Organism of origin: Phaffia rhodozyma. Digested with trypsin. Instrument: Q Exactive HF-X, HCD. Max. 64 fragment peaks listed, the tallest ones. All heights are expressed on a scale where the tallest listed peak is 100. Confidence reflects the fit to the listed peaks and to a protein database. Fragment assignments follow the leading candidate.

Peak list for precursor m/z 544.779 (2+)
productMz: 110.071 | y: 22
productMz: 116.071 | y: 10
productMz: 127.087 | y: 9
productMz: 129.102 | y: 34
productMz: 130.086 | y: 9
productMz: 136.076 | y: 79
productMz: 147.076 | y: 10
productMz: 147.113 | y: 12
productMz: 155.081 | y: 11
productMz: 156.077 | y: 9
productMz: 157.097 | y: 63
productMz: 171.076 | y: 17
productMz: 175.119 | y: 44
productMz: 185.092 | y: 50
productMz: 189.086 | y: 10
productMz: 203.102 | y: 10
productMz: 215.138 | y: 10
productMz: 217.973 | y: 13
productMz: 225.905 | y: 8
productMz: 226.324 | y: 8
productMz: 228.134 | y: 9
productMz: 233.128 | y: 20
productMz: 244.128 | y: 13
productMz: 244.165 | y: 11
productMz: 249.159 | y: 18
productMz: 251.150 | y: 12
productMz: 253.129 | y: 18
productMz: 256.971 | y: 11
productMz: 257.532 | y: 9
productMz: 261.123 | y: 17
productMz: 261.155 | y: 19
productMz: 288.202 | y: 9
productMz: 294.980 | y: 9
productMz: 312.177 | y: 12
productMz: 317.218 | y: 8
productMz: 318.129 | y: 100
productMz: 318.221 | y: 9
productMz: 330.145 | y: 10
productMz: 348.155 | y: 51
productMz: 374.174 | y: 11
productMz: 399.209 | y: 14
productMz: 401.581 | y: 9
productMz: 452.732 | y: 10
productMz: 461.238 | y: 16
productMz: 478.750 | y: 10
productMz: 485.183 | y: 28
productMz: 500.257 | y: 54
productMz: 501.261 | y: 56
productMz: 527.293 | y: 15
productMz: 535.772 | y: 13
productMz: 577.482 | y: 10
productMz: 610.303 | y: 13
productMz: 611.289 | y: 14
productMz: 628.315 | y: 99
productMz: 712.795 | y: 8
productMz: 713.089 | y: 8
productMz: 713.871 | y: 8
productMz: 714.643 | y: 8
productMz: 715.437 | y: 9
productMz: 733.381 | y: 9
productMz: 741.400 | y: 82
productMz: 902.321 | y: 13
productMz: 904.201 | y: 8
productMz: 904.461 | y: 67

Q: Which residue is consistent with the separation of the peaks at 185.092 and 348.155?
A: The two peaks differ by 163.063; this matches tyrosine (Y), residue mass 163.063.

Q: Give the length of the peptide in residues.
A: Residue count: 9.

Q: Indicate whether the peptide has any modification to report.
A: No, nothing to report.

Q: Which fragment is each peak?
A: 175.119 is y1 +R | 312.177 is y2 +H | 399.209 is y3 +S | 500.257 is y4 +T | 628.315 is y5 +Q | 741.400 is y6 +L | 904.461 is y7 +Y | 452.732 is y7^2 | 501.261 is y8^2 +P | 185.092 is b2 +SP | 348.155 is b3 +Y | 461.238 is b4 +L | 610.303 is y5-H2O | 611.289 is y5-NH3 | 330.145 is b3-H2O | 157.097 is a2 | 535.772 is prec-H2O^2 | 171.076 is internal-TS-H2O | 189.086 is internal-TS | 233.128 is internal-PY-CO | 261.123 is internal-PY | 110.071 is imm H | 136.076 is imm Y

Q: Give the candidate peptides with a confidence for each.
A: SPYLQTSHR
Reliability: very strong, 99%

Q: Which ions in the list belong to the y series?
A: y1, y2, y3, y4, y5, y6, y7 and y8.